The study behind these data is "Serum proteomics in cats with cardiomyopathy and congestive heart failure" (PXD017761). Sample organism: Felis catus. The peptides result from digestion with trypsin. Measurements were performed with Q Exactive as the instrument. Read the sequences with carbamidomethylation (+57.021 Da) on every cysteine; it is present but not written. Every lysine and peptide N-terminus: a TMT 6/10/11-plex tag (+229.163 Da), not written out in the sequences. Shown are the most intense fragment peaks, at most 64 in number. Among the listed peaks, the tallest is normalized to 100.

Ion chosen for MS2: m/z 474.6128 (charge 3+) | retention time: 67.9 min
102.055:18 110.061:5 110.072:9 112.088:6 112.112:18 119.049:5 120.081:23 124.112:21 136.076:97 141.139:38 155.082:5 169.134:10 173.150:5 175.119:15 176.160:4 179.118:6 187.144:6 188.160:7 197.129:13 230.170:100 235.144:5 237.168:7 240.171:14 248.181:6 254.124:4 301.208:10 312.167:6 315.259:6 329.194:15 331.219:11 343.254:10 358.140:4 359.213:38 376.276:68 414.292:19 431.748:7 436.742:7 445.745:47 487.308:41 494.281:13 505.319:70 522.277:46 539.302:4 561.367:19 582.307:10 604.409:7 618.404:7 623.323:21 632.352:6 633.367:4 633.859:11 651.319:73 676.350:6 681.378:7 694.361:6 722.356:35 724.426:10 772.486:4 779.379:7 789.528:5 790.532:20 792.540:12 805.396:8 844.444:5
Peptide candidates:
1. ALFYVNRPGR	very high
Mods: only the fixed ones
Elemental formula: C63[13C]4H105N18[15N]O15
Monoisotopic mass: 1420.8142 Da
Error: +1.7 ppm
Matched intensity: 30%
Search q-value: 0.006
Protein: Cystatin fetuin-B-type domain-containing protein (FETUB, A0ABI7ZI23)
Species: Felis catus
Precursor neutral mass: 1420.817 Da
Assignments:
112.088 → imm R-NH3
120.081 → imm F
136.076 → imm Y
175.119 → y1
230.170 → cleaved tag
301.208 → b1
312.167 → y3-NH3
329.194 → y3
414.292 → b2
561.367 → b3
582.307 → y5-NH3
681.378 → y6-NH3
724.426 → b4
844.444 → y7-NH3